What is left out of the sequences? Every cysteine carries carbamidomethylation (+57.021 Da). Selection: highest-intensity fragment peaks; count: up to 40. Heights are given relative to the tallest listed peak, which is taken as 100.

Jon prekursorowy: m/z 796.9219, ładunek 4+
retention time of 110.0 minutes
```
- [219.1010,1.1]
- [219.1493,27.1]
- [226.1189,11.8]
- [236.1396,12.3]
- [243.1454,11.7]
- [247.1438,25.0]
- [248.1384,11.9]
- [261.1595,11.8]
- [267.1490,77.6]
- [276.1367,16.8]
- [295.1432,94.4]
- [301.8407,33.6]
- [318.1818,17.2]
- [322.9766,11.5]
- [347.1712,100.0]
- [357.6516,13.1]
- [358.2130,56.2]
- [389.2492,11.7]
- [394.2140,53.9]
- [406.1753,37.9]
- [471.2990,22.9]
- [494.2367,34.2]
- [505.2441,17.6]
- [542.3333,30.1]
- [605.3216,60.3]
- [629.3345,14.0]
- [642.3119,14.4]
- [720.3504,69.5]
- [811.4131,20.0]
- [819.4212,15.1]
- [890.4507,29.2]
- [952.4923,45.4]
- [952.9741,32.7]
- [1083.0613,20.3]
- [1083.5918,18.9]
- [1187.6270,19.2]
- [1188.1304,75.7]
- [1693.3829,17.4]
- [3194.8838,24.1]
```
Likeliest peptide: FAQFFVAPLFLASTLDRELQAVDSENKK, 90%
Calculated mass: 3183.6605 Da | Mass error: -0.6 ppm | Explained intensity: 46% | Bonds covered: 9 of 27 | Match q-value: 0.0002 | From protein: Uncharacterized protein (SMACR_12071, A0A8S8ZY69) | Observed mass: 3183.658 Da | Order not fixed by the main ion series: F1-Q3, F5-A7, P8-L11, A12-Q20, S24-E25, N26-K28
Ion assignments:
internal FVA: 318.1818
b3: 347.1712
internal PLF: 358.2130
y3: 389.2492
internal FFV: 394.2140
b4: 494.2367
internal PLFLA: 542.3333
y5: 605.3216
y6: 720.3504
b7: 811.4131
y7: 819.4212
y8: 890.4507
y17^2+: 952.4923
y21^2+: 1187.6270

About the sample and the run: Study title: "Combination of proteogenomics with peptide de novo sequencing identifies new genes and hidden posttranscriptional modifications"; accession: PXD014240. The sample was taken from Sordaria macrospora. The sample: strain: R19027 (wild type); genotype: wild type; genome: PRJNA391581; material: mycelium; time: 7 days; medium: BMM liquid medium; method: trypsin digestion, pH 8. Cleaved with trypsin.